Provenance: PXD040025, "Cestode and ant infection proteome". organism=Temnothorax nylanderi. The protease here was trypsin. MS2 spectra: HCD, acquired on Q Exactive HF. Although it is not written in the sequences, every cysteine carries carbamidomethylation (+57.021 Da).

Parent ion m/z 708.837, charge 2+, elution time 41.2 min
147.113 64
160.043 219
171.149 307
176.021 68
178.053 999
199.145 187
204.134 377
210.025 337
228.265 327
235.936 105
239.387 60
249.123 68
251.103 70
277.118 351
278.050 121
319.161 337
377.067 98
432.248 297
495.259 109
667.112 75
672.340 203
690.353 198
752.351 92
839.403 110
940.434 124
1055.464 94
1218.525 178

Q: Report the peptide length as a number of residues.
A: The peptide has 13 residues.

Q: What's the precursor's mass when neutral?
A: First m/z − 1.00728, then × 2: 1415.659 Da.

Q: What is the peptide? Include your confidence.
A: {"VVYDTSAADGQYK": 0.99}

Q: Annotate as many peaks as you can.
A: a2 at 171.149; b2 at 199.145; y11 at 1218.525; y9 at 940.434; y8 at 839.403; y4 at 495.259; y10 at 1055.464; y7 at 752.351; y1 at 147.113

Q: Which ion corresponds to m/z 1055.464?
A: The ion at m/z 1055.464 is y10, corresponding to the last 10 residues (DTSAADGQYK), charge 1+.

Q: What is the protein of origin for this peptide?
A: GDP-L-fucose synthase (LOC112466851, A0A6J1R8G7, Temnothorax curvispinosus), residues 267 to 279; number of other genes with the same peptide: 2.